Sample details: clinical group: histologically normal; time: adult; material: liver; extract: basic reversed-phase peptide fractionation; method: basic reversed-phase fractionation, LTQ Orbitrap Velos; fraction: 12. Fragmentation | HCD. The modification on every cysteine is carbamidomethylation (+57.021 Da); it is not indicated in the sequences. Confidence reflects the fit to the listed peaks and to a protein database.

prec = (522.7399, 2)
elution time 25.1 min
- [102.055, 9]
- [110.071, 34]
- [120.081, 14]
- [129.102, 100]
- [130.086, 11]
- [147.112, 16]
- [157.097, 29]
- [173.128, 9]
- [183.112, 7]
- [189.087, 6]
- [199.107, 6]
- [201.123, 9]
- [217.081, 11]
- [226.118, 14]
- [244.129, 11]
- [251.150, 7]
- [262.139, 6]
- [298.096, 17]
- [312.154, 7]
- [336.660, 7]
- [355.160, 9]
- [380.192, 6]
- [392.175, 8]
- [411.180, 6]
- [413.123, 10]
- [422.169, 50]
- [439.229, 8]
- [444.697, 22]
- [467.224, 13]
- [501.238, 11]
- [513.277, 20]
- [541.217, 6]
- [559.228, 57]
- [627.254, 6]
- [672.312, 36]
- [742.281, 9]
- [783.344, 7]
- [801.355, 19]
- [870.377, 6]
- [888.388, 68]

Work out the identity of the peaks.
y1+ = 147.112 | y2+ = 262.139 | y3+ = 422.169 | y4+ = 559.228 | y5+ = 672.312 | y5++ = 336.660 | y6+ = 801.355 | y7+ = 888.388 | y7++ = 444.697 | b1+ = 157.097 | b2+ = 244.129 | b6+ = 783.344 | b6++ = 392.175 | y1-NH3+ = 130.086 | y4-H2O+ = 541.217 | y7-H2O+ = 870.377 | b2-H2O+ = 226.118 | b3-H2O+ = 355.160 | a1+ = 129.102 | int. SE-CO = 189.087 | int. SE = 217.081 | int. LH = 251.150 | int. HC = 298.096 | int. ELH = 380.192 | int. LHC = 411.180 | int. HCD = 413.123 | int. SELH = 467.224 | immonium E = 102.055 | immonium H = 110.071

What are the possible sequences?
[Carbamyl]-LSELHCDK
Match probability: 0.99

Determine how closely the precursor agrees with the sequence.
The theoretical m/z is 522.7426, which gives an error of -5.1 ppm.

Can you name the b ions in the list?
b1, b2 and b6.